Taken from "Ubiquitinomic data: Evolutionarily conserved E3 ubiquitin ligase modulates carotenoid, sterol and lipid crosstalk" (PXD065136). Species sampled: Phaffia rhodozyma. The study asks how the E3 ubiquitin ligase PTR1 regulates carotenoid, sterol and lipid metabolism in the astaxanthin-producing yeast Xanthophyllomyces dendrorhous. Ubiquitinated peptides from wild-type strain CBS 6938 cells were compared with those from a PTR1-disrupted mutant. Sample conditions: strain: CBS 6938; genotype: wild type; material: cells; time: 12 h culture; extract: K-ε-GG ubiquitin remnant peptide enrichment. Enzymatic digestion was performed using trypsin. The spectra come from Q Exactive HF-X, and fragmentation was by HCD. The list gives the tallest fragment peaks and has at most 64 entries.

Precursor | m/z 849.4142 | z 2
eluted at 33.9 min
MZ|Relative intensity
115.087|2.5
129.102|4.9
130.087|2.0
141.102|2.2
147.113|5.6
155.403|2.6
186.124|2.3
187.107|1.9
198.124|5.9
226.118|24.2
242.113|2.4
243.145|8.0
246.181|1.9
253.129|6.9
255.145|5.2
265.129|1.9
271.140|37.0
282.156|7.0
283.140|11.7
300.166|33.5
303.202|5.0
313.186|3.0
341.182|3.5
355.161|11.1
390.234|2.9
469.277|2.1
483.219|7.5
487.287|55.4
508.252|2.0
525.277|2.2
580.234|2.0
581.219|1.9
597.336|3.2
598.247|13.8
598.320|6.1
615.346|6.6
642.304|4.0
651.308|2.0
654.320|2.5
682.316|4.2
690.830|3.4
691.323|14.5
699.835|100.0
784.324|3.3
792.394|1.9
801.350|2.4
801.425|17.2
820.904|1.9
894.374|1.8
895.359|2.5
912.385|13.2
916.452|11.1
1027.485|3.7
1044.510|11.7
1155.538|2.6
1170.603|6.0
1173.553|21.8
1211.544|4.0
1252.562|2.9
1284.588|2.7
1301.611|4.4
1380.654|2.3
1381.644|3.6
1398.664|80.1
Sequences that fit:
1) GK[GG]PQEQDWQPSGVK, 0.99
Mods: a diglycine remnant of ubiquitin on K2
Chemical formula: C73H112N22O25
Calculated mass: 1696.8169 Da
From protein: Inorganic phosphate transporter (A0A0F7SEH5)
Location: 56-69
Order not fixed by the main ion series: none
Identified fragments: 129.10 [y1-H2O] | 130.09 [y1-NH3] | 147.11 [y1] | 198.12 [int PQ-CO] | 226.12 [int PQ] | 242.11 [int PSG] | 246.18 [y2] | 282.16 [b2-H2O] | 283.14 [b2-NH3] | 300.17 [b2] | 303.20 [y3] | 341.18 [int PSGV] | 355.16 [int PQE] | 390.23 [y4] | 469.28 [y5-H2O] | 483.22 [int PQEQ] | 487.29 [y5] | 508.25 [b4-NH3] | 525.28 [b4] | 597.34 [y6-H2O] | 598.25 [int PQEQD] | 598.32 [y6-NH3] | 615.35 [y6] | 642.30 [y11-H2O²⁺] | 651.31 [y11²⁺] | 654.32 [b5] | 690.83 [y12-H2O²⁺] | 691.32 [y12-NH3²⁺] | 699.84 [y12²⁺] | 784.32 [int PQEQDW] | 801.43 [y7] | 820.90 [y13²⁺] | 916.45 [y8] | 1027.49 [y9-NH3] | 1044.51 [y9] | 1155.54 [y10-H2O] | 1173.55 [y10] | 1211.54 [b9] | 1284.59 [y11-NH3] | 1301.61 [y11] | 1380.65 [y12-H2O] | 1381.64 [y12-NH3] | 1398.66 [y12]